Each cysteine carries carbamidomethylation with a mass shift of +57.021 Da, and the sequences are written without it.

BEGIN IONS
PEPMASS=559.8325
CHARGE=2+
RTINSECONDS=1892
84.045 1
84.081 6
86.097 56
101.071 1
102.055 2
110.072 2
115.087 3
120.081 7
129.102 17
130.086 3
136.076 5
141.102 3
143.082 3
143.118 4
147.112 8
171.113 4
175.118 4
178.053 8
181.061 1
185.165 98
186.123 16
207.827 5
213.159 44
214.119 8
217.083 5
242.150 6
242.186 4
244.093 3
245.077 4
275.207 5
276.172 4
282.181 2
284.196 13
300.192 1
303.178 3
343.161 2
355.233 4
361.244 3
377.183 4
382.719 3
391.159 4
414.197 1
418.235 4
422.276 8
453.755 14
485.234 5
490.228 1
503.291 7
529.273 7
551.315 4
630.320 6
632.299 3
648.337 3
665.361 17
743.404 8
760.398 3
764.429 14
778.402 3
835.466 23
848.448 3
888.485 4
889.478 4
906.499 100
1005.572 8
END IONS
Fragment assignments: y1 +K (147.112); y2 +K (275.207); y3 +F (422.276); y4 +E (551.315); y5 +N (665.361); y6 +V (764.429); y6++ (382.719); y7 +A (835.466); y7++ (418.235); y8 +A (906.499); y8++ (453.755); y9 +V (1005.572); y9++ (503.291); b2 +LV (213.159); b3 +A (284.196); b4 +A (355.233); y1-H2O (129.102); y1-NH3 (130.086); y5-NH3 (648.337); y8-H2O (888.485); y8-NH3 (889.478); a2 (185.165); AA-CO internal (115.087); AA internal (143.082); VA-CO internal (143.118); VA internal (171.113); VAA internal (242.150); NE internal (244.093); FK internal (276.172); VNE internal (343.161); NEF internal (391.159); AVNE internal (414.197); VNEF internal (490.228); imm. E-H2O (84.045); imm. K-NH3 (84.081); imm. L/I (86.097); imm. E (102.055); imm. F (120.081)
ID: LVAAVNEFKK (confident)
Modified residues: none
Chemical formula: C52H87N13O14
Monoisotopic mass: 1117.6495 Da
Matched intensity: 82%
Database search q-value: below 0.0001
Source protein: ATP synthase subunit alpha (atpA, A0A9R0P570)
Neutral mass: 1117.650 Da
Stretches of unproven order: none
Probable second peptide in the scan: NVYLTPEQR (2+), giving y1 (175.118); b2 (214.119); y2 (303.178); b3 (377.183); y4 (529.273); y5 (630.320); y6 (743.404)

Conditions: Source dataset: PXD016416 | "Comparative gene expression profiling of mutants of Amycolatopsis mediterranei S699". The analysed material came from Amycolatopsis mediterranei S699. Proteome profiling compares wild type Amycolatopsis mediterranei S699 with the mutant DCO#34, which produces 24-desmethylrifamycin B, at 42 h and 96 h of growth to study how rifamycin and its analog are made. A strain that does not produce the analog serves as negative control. Sample details: material: cells. The digest was prepared with trypsin. Acquired on Q Exactive.